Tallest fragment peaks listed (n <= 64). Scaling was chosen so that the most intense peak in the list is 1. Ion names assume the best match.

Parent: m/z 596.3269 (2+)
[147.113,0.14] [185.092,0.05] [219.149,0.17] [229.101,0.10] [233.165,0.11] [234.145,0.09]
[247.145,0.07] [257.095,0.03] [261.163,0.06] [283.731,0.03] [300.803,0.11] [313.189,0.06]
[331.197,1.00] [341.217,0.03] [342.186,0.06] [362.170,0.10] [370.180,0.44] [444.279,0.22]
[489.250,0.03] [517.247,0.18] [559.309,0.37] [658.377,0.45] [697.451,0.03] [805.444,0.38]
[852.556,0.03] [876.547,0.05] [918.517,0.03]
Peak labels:
ion	m/z
y1 +K	147.113
y2 +S	234.145
y3 +P	331.197
y4 +I	444.279
y5 +D	559.309
y6 +V	658.377
y7 +F	805.444
y3-H2O	313.189
internal-PS	185.092
internal-FV-CO	219.149
internal-FV	247.145
internal-FVD	362.170
Call: C(cam)LLFVDIPSK [0.99]
Modified residues: carbamidomethylation on C1
Mass error: +1.9 ppm
Intensity explained: 70%
Cleavages seen: 7 of 9
From protein: Regucalcin (Rgn, Q03336)
Residues: 28-37
Stretches of unproven order: C1-L3

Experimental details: Biological source: Rattus norvegicus. Liver homogenized in sodium deoxycholate buffer, reduced/alkylated (TCEP, chloroacetamide), trypsin digested, SDB-RPS StageTip cleanup; nanoLC C18 120 min gradient, Q Exactive HF-X DDA top20 HCD positive mode; MaxQuant LFQ. Experimental condition: strain: Sprague-Dawley; material: liver; treatment: disulfiram; dose: 100 mg/kg body weight; medium: standard diet; time: 12 weeks. Enzyme: trypsin. The fragments were produced by HCD.